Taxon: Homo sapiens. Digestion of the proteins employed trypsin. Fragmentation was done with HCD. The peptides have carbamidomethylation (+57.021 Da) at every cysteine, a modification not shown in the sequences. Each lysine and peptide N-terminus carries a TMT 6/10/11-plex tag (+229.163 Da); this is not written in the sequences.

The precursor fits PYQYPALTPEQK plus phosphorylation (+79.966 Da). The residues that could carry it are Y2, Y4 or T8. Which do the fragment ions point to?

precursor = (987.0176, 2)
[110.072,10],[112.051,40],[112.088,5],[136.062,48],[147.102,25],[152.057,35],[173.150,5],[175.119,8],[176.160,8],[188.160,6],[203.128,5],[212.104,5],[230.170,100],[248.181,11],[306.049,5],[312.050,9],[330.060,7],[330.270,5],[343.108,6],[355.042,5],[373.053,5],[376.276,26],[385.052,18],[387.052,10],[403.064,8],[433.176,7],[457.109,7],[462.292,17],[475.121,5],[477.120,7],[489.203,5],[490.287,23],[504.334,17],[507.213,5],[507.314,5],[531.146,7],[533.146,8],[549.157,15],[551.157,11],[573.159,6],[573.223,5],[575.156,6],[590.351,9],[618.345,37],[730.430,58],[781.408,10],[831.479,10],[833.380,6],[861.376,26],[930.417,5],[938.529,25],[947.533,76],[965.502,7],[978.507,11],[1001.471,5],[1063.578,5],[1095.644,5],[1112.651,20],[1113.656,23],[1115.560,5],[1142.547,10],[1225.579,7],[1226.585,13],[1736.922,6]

A modification at Y4 accounts for b2 at 490.287 and b3 at 618.345, whereas one at Y2 does not. Y4 accounts for y5 at 831.479, b4 at 861.376 and y8 at 1112.651, which T8 cannot do. The modification resides on Y4; written in full, PYQY[Phospho]PALTPEQK.

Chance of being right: 0.99
Peak identities: whole tag = 230.17 | y1 = 376.28 | a2 = 462.29 | b2 = 490.29 | y2 = 504.33 | a3 = 590.35 | b3 = 618.35 | y4 = 730.43 | y5 = 831.48 | a4 = 833.38 | b4 = 861.38 | prec-NH3(2+) = 978.51 | y8 = 1112.65 | y8 isotope = 1113.66 | b7 = 1142.55 | b8-H2O = 1225.58